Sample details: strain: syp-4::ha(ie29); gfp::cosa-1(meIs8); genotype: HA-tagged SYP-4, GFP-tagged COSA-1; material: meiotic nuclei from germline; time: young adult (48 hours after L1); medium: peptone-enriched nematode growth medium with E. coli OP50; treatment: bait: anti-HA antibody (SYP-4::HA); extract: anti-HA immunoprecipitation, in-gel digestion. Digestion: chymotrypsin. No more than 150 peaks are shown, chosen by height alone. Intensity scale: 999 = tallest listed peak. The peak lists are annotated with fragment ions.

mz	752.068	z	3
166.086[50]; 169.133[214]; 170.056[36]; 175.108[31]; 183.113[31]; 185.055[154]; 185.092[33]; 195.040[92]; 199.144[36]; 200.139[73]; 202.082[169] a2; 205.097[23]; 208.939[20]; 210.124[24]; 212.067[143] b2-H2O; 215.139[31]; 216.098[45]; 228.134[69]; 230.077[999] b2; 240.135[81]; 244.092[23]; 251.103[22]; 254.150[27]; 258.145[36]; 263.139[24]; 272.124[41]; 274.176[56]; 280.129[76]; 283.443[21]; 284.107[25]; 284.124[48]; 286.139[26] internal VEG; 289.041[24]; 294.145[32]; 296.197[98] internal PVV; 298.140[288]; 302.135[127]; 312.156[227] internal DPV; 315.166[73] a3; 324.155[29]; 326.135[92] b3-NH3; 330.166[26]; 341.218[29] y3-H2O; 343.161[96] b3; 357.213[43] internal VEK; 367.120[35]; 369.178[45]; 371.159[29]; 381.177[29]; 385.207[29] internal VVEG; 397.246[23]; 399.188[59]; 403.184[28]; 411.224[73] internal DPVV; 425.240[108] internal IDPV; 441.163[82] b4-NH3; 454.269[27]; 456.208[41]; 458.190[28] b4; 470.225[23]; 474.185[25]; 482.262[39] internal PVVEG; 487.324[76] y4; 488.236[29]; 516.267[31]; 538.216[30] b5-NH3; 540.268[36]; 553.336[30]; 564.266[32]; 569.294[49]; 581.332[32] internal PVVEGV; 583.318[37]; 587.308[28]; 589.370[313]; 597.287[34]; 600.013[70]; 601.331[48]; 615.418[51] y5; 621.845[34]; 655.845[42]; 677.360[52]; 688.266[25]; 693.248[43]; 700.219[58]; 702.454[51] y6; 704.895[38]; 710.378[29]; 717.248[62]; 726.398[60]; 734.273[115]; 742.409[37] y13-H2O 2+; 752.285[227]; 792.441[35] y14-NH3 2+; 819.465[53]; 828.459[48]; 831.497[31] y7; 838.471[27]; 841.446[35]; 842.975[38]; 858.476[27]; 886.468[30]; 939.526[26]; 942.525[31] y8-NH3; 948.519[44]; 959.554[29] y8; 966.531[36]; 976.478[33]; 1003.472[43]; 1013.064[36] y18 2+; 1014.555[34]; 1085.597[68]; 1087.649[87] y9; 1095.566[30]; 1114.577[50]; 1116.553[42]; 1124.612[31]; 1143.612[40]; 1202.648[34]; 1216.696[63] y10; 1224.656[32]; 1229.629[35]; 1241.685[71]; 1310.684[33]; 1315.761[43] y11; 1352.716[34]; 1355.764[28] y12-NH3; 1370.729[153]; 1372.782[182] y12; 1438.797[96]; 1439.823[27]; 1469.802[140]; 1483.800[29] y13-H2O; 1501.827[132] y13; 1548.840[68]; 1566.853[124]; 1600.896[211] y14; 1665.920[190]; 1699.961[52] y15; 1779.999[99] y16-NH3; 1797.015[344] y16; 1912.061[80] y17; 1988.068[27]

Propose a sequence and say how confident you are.
DNIDPVVEGVEKQESKKQVL (confidence 99%)